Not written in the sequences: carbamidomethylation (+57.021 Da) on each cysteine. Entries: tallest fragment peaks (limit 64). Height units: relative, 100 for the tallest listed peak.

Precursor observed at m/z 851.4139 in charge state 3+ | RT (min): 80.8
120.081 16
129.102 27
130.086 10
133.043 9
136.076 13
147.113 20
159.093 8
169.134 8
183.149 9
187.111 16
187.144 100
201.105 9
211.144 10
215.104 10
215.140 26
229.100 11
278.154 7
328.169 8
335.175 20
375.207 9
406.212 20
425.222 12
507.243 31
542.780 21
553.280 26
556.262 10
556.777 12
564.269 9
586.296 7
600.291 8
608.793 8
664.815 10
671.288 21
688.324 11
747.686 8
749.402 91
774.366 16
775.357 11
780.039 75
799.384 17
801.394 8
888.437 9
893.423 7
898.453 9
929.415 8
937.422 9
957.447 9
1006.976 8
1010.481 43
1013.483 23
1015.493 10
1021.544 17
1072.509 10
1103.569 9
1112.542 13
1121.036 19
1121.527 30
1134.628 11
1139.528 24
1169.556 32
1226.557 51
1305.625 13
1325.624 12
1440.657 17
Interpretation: TIPPMVMDKVDVSECTPVFAGMK
Estimated confidence: 99%
Runners-up: none found
Modified residues: only the fixed ones | Chemical formula: C111H182N26O34S4 | Explained intensity: 71% | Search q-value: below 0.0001 | Organism: Dicentrarchus labrax | Precursor neutral mass: 2551.220 Da
Fragment assignments: 147.113 = y1 | 278.154 = y2 | 335.175 = y3 | 406.212 = y4 | 553.280 = y5 | 749.402 = y7 | 375.207 = y7(2+) | 1010.481 = y9 | 1139.528 = y10 | 1226.557 = y11 | 1325.624 = y12 | 1440.657 = y13 | 957.447 = y17(2+) | 1006.976 = y18(2+) | 1072.509 = y19(2+) | 1121.036 = y20(2+) | 747.686 = y20(3+) | 1169.556 = y21(2+) | 780.039 = y21(3+) | 215.140 = b2 | 129.102 = y1-H2O | 130.086 = y1-NH3 | 1121.527 = y10-H2O | 893.423 = b16-H2O(2+) | 187.144 = a2 | 183.149 = int IP-CO | 201.105 = int PM-CO | 211.144 = int IP | 215.104 = int VD | 229.100 = int PM | 328.169 = int PMV | 425.222 = int PPMV | 556.262 = int PPMVM | 671.288 = int PPMVMD | 120.081 = immonium F | 133.043 = immonium C(cam)

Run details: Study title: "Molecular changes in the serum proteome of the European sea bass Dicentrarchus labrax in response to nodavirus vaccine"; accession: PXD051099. The analysed material came from Dicentrarchus labrax. Conditions of this sample: material: blood serum. Digestion protease: trypsin. Instrument = Orbitrap Exploris 480.